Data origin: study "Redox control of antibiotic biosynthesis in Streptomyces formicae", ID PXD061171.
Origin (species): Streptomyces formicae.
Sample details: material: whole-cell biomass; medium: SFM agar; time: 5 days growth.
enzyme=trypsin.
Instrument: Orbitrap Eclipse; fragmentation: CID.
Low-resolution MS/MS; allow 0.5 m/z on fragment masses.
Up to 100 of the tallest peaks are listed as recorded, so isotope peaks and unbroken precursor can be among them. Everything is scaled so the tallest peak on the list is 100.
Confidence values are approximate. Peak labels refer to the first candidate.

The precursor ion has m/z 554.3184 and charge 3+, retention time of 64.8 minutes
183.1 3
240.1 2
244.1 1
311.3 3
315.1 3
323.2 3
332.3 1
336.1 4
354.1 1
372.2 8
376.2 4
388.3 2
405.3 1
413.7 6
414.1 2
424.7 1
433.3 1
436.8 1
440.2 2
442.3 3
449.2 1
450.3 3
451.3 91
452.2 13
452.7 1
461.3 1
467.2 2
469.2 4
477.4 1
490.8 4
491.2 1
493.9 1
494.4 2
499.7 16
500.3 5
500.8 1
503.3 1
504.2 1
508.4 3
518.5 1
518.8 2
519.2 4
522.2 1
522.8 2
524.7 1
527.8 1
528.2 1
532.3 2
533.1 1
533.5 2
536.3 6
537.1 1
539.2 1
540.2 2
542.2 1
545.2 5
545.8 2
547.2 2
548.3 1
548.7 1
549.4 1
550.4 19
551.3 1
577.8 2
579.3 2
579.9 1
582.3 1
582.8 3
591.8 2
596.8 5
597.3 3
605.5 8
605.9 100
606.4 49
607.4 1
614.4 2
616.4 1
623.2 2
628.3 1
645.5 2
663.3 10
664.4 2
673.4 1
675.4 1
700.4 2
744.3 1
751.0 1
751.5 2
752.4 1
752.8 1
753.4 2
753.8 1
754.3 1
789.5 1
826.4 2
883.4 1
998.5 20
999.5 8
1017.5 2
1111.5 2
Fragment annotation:
376.2 → b(1)
413.7 → b(5)^2+
442.3 → b(6)^2+
451.3 → y(1)
452.2 → y(1) iso1
499.7 → y(6)^2+ or b(7)^2+
532.3 → y(2)-18
550.4 → y(2)
551.3 → y(2) iso1
596.8 → b(9)-18^2+
605.9 → b(9)^2+
663.3 → b(4)
664.4 → b(4) iso1
826.4 → b(5)
998.5 → b(7) or y(6)
1111.5 → b(8)
Candidates, best first:
1) [TMTpro]-ATGEYGDLVK[TMTpro] (confidence 99%)
Calculated monoisotopic mass: 1659.9329 Da | Precursor mass error: +0.3 ppm | Explained intensity: 58% | Backbone bonds with an ion: 6 of 9 | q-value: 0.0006 | Neutral mass: 1659.933 Da | Order not shown by the fragments: T2-E4, D7-L8